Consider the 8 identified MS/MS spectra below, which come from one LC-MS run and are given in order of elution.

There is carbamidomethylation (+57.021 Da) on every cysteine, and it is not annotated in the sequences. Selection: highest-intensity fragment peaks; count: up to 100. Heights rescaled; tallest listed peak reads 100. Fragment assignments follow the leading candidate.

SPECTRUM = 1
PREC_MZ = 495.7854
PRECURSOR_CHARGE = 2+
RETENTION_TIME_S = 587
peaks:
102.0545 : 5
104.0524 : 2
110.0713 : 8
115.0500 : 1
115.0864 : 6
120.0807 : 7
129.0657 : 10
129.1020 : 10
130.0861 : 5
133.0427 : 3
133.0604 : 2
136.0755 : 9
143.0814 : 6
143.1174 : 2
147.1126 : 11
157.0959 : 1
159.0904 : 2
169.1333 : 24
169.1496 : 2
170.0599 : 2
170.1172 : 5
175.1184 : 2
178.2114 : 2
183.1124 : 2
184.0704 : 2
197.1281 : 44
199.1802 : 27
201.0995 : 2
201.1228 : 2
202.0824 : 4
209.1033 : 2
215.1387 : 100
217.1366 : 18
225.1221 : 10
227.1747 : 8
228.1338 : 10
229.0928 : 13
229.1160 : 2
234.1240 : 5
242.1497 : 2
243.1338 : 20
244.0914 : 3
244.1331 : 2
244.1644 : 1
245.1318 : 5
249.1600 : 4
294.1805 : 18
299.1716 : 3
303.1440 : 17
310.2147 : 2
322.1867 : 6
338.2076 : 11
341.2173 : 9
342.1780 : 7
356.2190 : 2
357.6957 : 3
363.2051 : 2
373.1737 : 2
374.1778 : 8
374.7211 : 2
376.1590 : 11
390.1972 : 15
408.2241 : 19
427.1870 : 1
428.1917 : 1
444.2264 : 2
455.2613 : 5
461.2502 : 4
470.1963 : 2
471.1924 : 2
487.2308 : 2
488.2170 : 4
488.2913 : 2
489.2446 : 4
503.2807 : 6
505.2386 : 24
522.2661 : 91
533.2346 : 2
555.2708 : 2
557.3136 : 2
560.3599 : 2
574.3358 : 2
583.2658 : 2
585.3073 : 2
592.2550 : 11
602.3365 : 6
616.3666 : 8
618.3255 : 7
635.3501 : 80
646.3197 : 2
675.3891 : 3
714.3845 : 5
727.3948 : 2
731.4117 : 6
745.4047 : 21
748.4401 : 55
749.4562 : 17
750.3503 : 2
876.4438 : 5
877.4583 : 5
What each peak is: y1 +K = 147.1126; y2 +F = 294.1805; y3 +N = 408.2241; y4 +N = 522.2661; y5 +I = 635.3501; y6 +L = 748.4401; y6^2 = 374.7211; b2 +EI = 243.1338; b3 +L = 356.2190; y1-H2O = 129.1020; y1-NH3 = 130.0861; y4-NH3 = 505.2386; y5-NH3 = 618.3255; y6-NH3 = 731.4117; b2-H2O = 225.1221; b3-H2O = 338.2076; a1 = 102.0545; a2 = 215.1387; IL-CO internal = 199.1802; NN-CO internal = 201.0995; IL internal = 227.1747; IN internal = 228.1338; NN internal = 229.0928; LIN internal = 341.2173; INN internal = 342.1780; NNF internal = 376.1590; LINN internal = 455.2613; INNF internal = 489.2446; F immonium = 120.0807
Match: EILINNFK
Estimated confidence: near certain
Mods: none; Calculated monoisotopic mass: 989.5546 Da; Explained intensity: 61%; Neutral mass: 989.556 Da; Residues whose order the peaks leave open: E1-I2

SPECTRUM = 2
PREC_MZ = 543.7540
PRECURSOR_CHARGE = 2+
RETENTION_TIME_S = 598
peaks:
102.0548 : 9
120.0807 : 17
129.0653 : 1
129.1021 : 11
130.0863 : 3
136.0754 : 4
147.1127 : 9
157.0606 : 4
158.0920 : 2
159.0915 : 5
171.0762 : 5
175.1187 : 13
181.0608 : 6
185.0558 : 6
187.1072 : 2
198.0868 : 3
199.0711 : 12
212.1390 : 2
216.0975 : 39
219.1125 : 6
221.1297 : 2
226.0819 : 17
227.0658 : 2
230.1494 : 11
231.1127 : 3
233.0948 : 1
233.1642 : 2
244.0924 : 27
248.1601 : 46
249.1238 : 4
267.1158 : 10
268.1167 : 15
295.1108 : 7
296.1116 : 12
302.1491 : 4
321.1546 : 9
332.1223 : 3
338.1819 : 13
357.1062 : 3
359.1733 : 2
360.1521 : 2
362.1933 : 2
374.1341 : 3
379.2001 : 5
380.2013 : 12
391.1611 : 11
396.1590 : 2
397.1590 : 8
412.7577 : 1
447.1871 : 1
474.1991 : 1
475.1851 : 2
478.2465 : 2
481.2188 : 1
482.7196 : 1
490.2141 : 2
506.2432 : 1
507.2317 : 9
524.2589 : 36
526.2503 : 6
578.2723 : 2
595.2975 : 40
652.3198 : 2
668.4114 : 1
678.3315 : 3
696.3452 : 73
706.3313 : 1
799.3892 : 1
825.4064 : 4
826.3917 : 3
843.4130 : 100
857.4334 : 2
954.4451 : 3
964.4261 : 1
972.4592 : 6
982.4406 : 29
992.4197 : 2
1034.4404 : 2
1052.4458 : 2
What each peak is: y1 +R = 175.1187; y2 +Y = 338.1819; y3 +W = 524.2589; y4 +A = 595.2975; y5 +T = 696.3452; y6 +F = 843.4130; y7 +E = 972.4592; b2 +NE = 244.0924; b3 +F = 391.1611; y1-NH3 = 158.0920; y2-NH3 = 321.1546; y3-NH3 = 507.2317; y4-NH3 = 578.2723; y5-H2O = 678.3315; y6-H2O = 825.4064; y6-NH3 = 826.3917; y7-H2O = 954.4451; b2-H2O = 226.0819; b2-NH3 = 227.0658; b3-NH3 = 374.1341; b4-H2O = 474.1991; b4-NH3 = 475.1851; a2 = 216.0975; FT-CO internal = 221.1297; FT-H2O internal = 231.1127; FT internal = 249.1238; TAW internal = 359.1733; E immonium = 102.0548; F immonium = 120.0807; Y immonium = 136.0754; W immonium = 159.0915
Match: NEFTAWYR
Estimated confidence: near certain
Mods: none; Calculated monoisotopic mass: 1085.4930 Da; Explained intensity: 63%; Neutral mass: 1085.493 Da; Residues whose order the peaks leave open: none

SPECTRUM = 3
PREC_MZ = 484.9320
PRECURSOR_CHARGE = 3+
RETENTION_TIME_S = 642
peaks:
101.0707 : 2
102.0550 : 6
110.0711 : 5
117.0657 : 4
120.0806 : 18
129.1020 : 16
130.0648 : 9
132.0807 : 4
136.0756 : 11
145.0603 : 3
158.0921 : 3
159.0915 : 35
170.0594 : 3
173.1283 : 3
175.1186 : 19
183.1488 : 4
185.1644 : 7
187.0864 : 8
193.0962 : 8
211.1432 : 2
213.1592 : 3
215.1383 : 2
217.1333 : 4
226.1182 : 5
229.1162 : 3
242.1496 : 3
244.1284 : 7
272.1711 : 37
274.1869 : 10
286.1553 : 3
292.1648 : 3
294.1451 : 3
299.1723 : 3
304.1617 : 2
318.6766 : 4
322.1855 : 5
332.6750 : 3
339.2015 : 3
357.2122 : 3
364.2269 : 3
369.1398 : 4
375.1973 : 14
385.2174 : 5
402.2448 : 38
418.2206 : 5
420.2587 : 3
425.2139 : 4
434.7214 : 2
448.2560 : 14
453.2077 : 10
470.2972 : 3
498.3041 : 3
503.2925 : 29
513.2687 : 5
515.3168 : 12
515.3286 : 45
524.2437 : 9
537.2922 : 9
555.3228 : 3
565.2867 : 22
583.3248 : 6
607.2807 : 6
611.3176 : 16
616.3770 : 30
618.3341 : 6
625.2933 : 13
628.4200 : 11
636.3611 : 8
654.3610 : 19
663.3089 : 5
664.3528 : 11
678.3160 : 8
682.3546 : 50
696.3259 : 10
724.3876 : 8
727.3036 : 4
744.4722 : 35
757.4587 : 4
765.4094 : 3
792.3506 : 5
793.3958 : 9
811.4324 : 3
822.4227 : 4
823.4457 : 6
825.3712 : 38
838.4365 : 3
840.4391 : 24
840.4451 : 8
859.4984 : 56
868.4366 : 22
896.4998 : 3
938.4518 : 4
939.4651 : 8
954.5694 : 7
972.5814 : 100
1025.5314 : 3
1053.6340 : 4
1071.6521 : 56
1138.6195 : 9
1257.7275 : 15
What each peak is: y1 +R = 175.1186; y2 +V = 274.1869; y3 +Q = 402.2448; y4 +L = 515.3286; y6 +EL = 757.4587; b4 = 453.2077; b5 +A = 524.2437; b6 +T = 625.2933; b7 +A = 696.3259; b8 +E = 825.3712; b9 +L = 938.4518; y1-NH3 = 158.0921; y3-NH3 = 385.2174; y4-NH3 = 498.3041; b6-H2O = 607.2807; b7-H2O = 678.3160; a4 = 425.2139; ATA-H2O internal = 226.1182; ATA internal = 244.1284; LHA internal = 322.1855; Q immonium = 101.0707; E immonium = 102.0550; H immonium = 110.0711
Match: DSLHATAELLQVR
Estimated confidence: near certain
Mods: none; Calculated monoisotopic mass: 1451.7732 Da; Explained intensity: 22%; Neutral mass: 1451.774 Da; Residues whose order the peaks leave open: D1-H4

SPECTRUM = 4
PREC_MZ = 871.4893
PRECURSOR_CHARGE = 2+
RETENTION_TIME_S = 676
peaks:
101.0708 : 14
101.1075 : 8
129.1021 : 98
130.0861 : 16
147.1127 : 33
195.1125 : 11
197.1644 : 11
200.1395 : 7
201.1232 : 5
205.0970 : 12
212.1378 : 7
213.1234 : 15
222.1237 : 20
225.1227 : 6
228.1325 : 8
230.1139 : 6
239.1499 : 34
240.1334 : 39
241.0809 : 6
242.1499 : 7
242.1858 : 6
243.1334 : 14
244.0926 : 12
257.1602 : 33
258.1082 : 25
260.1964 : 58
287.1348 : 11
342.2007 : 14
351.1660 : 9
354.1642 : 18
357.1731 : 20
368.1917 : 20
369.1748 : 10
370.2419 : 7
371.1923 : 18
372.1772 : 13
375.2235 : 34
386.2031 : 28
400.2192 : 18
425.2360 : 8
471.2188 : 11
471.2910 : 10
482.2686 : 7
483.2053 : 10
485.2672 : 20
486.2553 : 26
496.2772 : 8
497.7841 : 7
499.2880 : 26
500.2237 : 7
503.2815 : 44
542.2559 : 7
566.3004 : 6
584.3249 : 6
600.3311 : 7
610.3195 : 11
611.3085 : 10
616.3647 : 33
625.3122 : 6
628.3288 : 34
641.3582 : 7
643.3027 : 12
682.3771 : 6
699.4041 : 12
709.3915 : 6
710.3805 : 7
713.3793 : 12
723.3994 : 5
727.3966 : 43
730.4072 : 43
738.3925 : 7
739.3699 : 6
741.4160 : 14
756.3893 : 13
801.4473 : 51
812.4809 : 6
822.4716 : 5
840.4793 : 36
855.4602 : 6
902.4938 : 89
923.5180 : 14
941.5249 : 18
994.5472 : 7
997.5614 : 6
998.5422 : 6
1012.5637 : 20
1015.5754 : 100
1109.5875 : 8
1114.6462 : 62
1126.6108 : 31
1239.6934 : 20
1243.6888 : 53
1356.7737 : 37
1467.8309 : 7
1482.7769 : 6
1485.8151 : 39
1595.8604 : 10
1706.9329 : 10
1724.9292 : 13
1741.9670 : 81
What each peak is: y1 +K = 147.1127; y2 +L = 260.1964; y3 +D = 375.2235; y4 +Q = 503.2815; y5 +I = 616.3647; y6 +N = 730.4072; y7 +A = 801.4473; y8 +T = 902.4938; y9 +L = 1015.5754; y10 +V = 1114.6462; y11 +E = 1243.6888; y12 +L = 1356.7737; y13 +E = 1485.8151; b2 +KQ = 257.1602; b3 +E = 386.2031; b4 +L = 499.2880; b5 +E = 628.3288; b6 +V = 727.3966; b7 +L = 840.4793; b8 +T = 941.5249; b9 +A = 1012.5637; b10 +N = 1126.6108; b11 +I = 1239.6934; b13 +QD = 1482.7769; b14 +L = 1595.8604; y1-H2O = 129.1021; y1-NH3 = 130.0861; y2-H2O = 242.1858; y4-H2O = 485.2672; y4-NH3 = 486.2553; y6-NH3 = 713.3793; y9-H2O = 997.5614; y9-NH3 = 998.5422; b2-H2O = 239.1499; b2-NH3 = 240.1334; b3-H2O = 368.1917; b3-NH3 = 369.1748; b5-H2O = 610.3195; b5-NH3 = 611.3085; b6-H2O = 709.3915; b7-H2O = 822.4716; b8-H2O = 923.5180; b9-H2O = 994.5472; b9-H2O^2 = 497.7841; b10-NH3 = 1109.5875; a1 = 101.1075; a4 = 471.2910; a5 = 600.3311; a6 = 699.4041; a7 = 812.4809; parent = 1741.9670; NI-CO internal = 200.1395; EL-H2O internal = 225.1227; NI internal = 228.1325; QE-CO internal = 230.1139; IQ internal = 242.1499; EL internal = 243.1334; QD internal = 244.0926; QE internal = 258.1082; TAN internal = 287.1348; LEV internal = 342.2007; ELE-H2O internal = 354.1642; IQD internal = 357.1731; QEL internal = 371.1923; ELE internal = 372.1772; LTAN internal = 400.2192; NIQD internal = 471.2188; Q immonium = 101.0708
Match: KQELEVLTANIQDLK
Estimated confidence: near certain
Mods: none; Calculated monoisotopic mass: 1740.9622 Da; Explained intensity: 86%; Neutral mass: 1740.964 Da; Residues whose order the peaks leave open: K1-Q2

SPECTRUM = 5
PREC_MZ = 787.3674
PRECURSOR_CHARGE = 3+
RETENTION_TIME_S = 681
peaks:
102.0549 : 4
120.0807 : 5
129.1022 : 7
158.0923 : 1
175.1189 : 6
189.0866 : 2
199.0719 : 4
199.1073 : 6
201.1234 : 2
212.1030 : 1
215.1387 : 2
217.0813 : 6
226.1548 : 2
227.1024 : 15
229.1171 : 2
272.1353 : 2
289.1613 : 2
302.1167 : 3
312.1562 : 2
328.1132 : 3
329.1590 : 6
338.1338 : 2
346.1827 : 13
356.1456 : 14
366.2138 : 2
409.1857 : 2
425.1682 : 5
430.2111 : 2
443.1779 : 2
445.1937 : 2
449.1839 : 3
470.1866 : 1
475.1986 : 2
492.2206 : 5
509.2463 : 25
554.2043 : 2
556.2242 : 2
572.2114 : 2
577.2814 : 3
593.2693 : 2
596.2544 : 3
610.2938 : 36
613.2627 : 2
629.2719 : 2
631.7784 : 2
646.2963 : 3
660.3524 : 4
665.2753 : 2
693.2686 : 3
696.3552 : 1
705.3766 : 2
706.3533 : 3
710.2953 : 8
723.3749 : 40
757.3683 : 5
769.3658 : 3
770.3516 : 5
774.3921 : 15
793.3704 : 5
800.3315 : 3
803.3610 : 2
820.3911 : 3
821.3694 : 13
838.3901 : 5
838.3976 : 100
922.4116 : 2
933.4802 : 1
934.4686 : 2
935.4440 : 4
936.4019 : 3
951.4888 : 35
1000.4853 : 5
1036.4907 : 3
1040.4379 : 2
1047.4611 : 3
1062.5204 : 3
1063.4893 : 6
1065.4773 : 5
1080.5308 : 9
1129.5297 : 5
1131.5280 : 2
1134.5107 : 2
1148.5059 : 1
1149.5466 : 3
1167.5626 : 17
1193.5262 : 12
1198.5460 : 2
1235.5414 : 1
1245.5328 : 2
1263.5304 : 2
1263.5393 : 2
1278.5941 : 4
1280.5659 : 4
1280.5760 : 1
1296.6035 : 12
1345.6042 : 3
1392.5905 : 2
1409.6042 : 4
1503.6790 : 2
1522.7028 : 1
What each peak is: y1 +R = 175.1189; y2 +N = 289.1613; y3 +G = 346.1827; y4 +Y = 509.2463; y5 +T = 610.2938; y6 +L = 723.3749; y7 +D = 838.3976; y8 +L = 951.4888; y9 +E = 1080.5308; y10 +S = 1167.5626; y11 +E = 1296.6035; b2 +KP = 226.1548; b4 +GM(ox) = 430.2111; b5 +F = 577.2814; b7 +FN = 838.3901; b8 +P = 935.4440; b10 +EE = 1193.5262; b11 +S = 1280.5659; b12 +E = 1409.6042; y1-NH3 = 158.0923; y2-NH3 = 272.1353; y3-NH3 = 329.1590; y4-NH3 = 492.2206; y5-NH3 = 593.2693; y6-NH3 = 706.3533; y8-H2O = 933.4802; y8-NH3 = 934.4686; y9-H2O = 1062.5204; y10-H2O = 1149.5466; y11-H2O = 1278.5941; b4-CH4SO = 366.2138; b6-CH4SO = 660.3524; b7-CH4SO = 774.3921; b7-NH3 = 821.3694; b9-CH4SO = 1000.4853; b9-NH3 = 1047.4611; b10-CH4SO = 1129.5297; b11-NH3 = 1263.5393; b11-H2O^2 = 631.7784; b12-CH4SO = 1345.6042; ES-CO internal = 189.0866; ES-H2O internal = 199.0719; PE-CO internal = 199.1073; LD-CO internal = 201.1234; NP internal = 212.1030; LT internal = 215.1387; ES internal = 217.0813; PE internal = 227.1024; LD internal = 229.1171; PGM(ox) internal = 302.1167; PEE-H2O internal = 338.1338; PEE internal = 356.1456; FFN internal = 409.1857; PEES internal = 443.1779; SELD internal = 445.1937; PGM(ox)F internal = 449.1839; NPEE internal = 470.1866; M(ox)FFN internal = 556.2242; PGM(ox)FF internal = 596.2544; PGM(ox)FFN internal = 710.2953; E immonium = 102.0549; F immonium = 120.0807
Match: KPGM(ox)FFNPEESELDLTYGNR
Estimated confidence: near certain
Mods: oxidation on M4; Calculated monoisotopic mass: 2359.0791 Da; Explained intensity: 83%; Neutral mass: 2359.080 Da; Residues whose order the peaks leave open: K1-P2, G3-M4, F6-N7

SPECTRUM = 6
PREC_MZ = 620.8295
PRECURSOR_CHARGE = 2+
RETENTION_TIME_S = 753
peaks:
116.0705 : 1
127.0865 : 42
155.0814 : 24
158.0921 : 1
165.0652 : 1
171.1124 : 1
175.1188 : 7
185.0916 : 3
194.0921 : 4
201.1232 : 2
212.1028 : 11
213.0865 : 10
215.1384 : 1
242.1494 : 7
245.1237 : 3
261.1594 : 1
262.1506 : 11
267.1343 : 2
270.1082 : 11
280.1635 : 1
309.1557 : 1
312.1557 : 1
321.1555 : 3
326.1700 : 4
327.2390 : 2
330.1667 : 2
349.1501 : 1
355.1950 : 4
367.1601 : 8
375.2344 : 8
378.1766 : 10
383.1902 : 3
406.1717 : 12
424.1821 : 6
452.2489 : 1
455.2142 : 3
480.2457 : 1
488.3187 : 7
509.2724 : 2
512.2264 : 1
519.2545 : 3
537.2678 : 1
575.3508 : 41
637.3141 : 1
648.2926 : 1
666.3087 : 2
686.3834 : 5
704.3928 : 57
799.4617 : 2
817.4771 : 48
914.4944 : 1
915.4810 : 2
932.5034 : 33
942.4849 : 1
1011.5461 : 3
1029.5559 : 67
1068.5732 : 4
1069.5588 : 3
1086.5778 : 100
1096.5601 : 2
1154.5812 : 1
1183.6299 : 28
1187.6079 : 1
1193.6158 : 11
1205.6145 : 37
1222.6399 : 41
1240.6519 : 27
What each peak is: y1 +R = 175.1188; y2 +S = 262.1506; y3 +I = 375.2344; y4 +L = 488.3187; y5 +S = 575.3508; y6 +E = 704.3928; y7 +L = 817.4771; y8 +D = 932.5034; y9 +P = 1029.5559; y10 +G = 1086.5778; y11 +P = 1183.6299; b2 +GP = 155.0814; b3 +G = 212.1028; b4 +P = 309.1557; b5 +D = 424.1821; b6 +L = 537.2678; b7 +E = 666.3087; y1-NH3 = 158.0921; y2-NH3 = 245.1237; y6-H2O = 686.3834; y7-H2O = 799.4617; y8-H2O = 914.4944; y8-NH3 = 915.4810; y9-H2O = 1011.5461; y10-H2O = 1068.5732; y10-NH3 = 1069.5588; b3-H2O = 194.0921; b5-H2O = 406.1717; b6-H2O = 519.2545; b7-H2O = 648.2926; a2 = 127.0865; a6 = 509.2724; parent = 1240.6519; PD-CO internal = 185.0916; SL internal = 201.1232; PD internal = 213.0865; GPD internal = 270.1082; LES-H2O internal = 312.1557; PDL internal = 326.1700; LES internal = 330.1667; PGPD internal = 367.1601; GPDL internal = 383.1902; PDLE internal = 455.2142; PGPDL internal = 480.2457
Match: GPGPDLESLISR
Estimated confidence: near certain
Mods: none; Calculated monoisotopic mass: 1239.6459 Da; Explained intensity: 82%; Neutral mass: 1239.644 Da; Residues whose order the peaks leave open: none

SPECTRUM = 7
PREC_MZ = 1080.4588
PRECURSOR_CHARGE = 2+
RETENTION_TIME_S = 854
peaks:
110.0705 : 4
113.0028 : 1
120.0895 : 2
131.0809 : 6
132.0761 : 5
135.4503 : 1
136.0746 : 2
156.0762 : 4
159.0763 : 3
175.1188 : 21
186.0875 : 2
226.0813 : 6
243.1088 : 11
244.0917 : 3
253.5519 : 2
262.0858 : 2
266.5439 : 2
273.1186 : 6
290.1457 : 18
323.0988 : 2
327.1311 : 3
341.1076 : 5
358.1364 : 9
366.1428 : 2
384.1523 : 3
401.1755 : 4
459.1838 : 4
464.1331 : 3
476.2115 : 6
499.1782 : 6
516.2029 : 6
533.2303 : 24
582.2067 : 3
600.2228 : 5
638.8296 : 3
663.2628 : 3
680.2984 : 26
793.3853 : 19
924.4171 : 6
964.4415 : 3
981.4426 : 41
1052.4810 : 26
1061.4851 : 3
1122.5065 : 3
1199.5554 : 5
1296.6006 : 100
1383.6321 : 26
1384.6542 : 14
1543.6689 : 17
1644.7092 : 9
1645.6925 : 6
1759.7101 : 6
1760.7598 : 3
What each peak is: y1 +R = 175.1188; y2 +D = 290.1457; y4 +GE = 476.2115; y5 +G = 533.2303; y6 +F = 680.2984; y7 +L = 793.3853; y8 +M = 924.4171; y9 +G = 981.4426; y10 +A = 1052.4810; y11 +F = 1199.5554; y12 +P = 1296.6006; y13 +S = 1383.6321; y14 +C = 1543.6689; y15 +T = 1644.7092; b2 +SA = 159.0763; b3 +N = 273.1186; b4 +Q = 401.1755; b5 +D = 516.2029; y4-NH3 = 459.1838; b4-NH3 = 384.1523; b5-NH3 = 499.1782; b6-NH3 = 600.2228; a2 = 131.0809; AN internal = 186.0875; NQ internal = 243.1088; QD internal = 244.0917; TC internal = 262.0858; NQD internal = 358.1364
Match: SANQDTCSPFAGMLFGGEDR
Estimated confidence: near certain
Mods: only the fixed ones; Calculated monoisotopic mass: 2158.9048 Da; Explained intensity: 82%; Neutral mass: 2158.903 Da; Residues whose order the peaks leave open: S1-A2, G17-E18

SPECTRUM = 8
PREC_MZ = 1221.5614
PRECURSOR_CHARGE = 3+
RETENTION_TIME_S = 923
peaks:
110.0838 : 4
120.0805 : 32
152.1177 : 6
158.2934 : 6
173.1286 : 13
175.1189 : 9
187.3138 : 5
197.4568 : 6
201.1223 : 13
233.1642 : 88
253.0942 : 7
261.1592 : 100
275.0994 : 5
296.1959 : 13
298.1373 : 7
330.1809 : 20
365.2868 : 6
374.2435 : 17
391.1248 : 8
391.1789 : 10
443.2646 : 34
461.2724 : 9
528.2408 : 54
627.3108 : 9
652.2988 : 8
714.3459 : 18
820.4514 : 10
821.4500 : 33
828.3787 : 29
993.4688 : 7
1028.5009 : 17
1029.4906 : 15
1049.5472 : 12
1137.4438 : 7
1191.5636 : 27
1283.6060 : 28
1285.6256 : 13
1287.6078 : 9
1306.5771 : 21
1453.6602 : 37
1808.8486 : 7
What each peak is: y3 +DEK = 391.1789; y4 +H = 528.2408; y5 +V = 627.3108; y6 +S = 714.3459; y7 +N = 828.3787; y9 +SI = 1028.5009; y10 +Y = 1191.5636; y11 +D = 1306.5771; y12 +F = 1453.6602; b2 +IF = 261.1592; b3 +L = 374.2435; b4 +S = 461.2724; b4-H2O = 443.2646; a2 = 233.1642; LS-CO internal = 173.1286; LS internal = 201.1223; HD internal = 253.0942; NM(ox)E internal = 391.1248; F immonium = 120.0805
Match: IFLSIGDDSLQETDVNM(ox)ESVFDYSINSVHDEK
Estimated confidence: very likely
Mods: oxidation on M17; Calculated monoisotopic mass: 3661.6618 Da; Explained intensity: 70%; Neutral mass: 3661.662 Da; Residues whose order the peaks leave open: I1-F2, I5-V20, S24-I25, D30-K32

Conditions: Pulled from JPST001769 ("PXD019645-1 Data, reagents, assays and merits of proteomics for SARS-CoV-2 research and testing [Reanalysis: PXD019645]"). enzyme=trypsin. Instrument = Orbitrap Fusion Lumos.